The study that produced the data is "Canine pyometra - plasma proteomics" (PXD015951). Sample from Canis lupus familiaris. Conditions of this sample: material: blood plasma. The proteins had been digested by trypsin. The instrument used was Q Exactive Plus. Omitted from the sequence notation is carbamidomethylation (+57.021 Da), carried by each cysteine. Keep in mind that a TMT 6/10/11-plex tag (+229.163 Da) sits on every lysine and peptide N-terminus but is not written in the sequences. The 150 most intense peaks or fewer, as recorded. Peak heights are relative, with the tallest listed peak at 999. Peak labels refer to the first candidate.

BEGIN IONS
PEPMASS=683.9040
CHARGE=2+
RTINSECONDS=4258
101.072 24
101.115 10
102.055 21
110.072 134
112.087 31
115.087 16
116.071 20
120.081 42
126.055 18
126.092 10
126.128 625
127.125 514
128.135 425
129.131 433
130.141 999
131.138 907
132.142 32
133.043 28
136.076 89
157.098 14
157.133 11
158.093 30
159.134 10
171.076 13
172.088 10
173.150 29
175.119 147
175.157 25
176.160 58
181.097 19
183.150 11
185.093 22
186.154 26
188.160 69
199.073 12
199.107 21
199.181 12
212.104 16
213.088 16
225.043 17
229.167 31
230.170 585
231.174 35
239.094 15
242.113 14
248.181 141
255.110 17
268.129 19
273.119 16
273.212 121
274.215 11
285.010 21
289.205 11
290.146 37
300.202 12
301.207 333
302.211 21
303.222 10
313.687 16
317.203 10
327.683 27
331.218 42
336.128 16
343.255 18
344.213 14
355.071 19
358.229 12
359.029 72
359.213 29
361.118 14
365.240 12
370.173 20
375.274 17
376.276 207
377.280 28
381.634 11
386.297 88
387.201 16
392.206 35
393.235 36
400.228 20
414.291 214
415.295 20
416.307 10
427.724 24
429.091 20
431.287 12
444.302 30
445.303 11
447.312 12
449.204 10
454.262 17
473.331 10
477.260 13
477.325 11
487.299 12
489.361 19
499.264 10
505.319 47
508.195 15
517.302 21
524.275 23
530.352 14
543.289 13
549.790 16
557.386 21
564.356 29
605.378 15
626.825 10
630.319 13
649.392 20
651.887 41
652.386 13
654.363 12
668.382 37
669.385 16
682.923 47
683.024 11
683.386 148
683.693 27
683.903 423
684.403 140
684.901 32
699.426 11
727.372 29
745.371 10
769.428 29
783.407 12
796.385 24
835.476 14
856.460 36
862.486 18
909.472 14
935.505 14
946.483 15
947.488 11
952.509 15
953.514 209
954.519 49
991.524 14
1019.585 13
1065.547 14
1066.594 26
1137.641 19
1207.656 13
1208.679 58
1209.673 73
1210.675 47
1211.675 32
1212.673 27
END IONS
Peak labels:
130.141	tag reporter
131.138	tag reporter
126.128	tag reporter
230.170	cleaved tag
127.125	tag reporter
129.131	tag reporter
128.135	tag reporter
683.903	precursor^2
301.207	b1
414.291	b2
953.514	y6
376.276	y1
684.403	precursor^2 isotope
273.212	a1
136.076	imm. Y
386.297	a2
954.519	y6 isotope
505.319	y2
668.382	y3
856.460	y5
231.174	cleaved tag isotope
132.142	tag reporter isotope
684.901	precursor^2 2nd isotope
769.428	y4
377.280	y1 isotope
1066.594	y7
102.055	imm. E
302.211	b1 isotope
415.295	b2 isotope
862.486	b6
669.385	y3 isotope
935.505	y6-H2O
991.524	b7
477.260	y6^2
699.426	b5
274.215	a1 isotope
449.204	PSTY internal
ID: ALPSTYEK 99%
Calculated monoisotopic mass: 1365.7910 Da | Error: +1.8 ppm | Matched intensity: 70% | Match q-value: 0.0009 | Stretches of unproven order: none